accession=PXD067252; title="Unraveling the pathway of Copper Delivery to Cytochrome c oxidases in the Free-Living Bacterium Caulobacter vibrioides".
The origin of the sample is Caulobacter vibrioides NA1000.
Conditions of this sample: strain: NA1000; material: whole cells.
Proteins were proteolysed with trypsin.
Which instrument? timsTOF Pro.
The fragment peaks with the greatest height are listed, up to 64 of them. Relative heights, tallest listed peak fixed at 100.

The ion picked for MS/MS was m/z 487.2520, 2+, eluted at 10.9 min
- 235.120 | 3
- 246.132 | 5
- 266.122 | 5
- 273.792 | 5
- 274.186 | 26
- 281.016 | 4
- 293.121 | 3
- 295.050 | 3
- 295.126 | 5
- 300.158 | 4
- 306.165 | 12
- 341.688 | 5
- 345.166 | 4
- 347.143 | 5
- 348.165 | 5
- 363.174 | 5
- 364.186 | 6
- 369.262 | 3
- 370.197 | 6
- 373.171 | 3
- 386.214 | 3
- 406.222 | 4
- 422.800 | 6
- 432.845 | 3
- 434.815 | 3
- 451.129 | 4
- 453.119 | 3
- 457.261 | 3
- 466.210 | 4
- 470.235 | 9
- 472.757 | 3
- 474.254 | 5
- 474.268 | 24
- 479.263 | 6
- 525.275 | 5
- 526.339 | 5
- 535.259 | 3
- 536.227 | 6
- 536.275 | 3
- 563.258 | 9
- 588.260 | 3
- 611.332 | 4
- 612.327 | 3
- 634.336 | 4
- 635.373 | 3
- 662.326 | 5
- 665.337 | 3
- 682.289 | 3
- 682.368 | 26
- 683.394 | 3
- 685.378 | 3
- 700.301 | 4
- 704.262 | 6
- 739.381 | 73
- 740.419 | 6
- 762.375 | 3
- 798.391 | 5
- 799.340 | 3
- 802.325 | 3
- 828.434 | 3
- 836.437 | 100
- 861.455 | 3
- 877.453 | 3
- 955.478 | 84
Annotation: y2 +VR (274.186), y4 +AE (474.268), y5 +H (611.332), y5(2+) (306.165), y6 +A (682.368), y6(2+) (341.688), y7 +G (739.381), y7(2+) (370.197), y8 +P (836.437), b2 +HP (235.120), b4 +GA (363.174), y6-NH3 (665.337), b4-H2O (345.166), int AEV (300.158), int PGAHAE (563.258)
Possible peptides:
1. HPGAHAEVR (firm, 99%)
PTMs: none
Elemental formula: C41H64N16O12
Theoretical neutral mass: 972.4890 Da
Precursor error: +0.5 ppm
Cleavages seen: 6 of 8
Protein match: FeS assembly protein SufD (sufD, A0A0H3C7S9)
Observed mass: 972.489 Da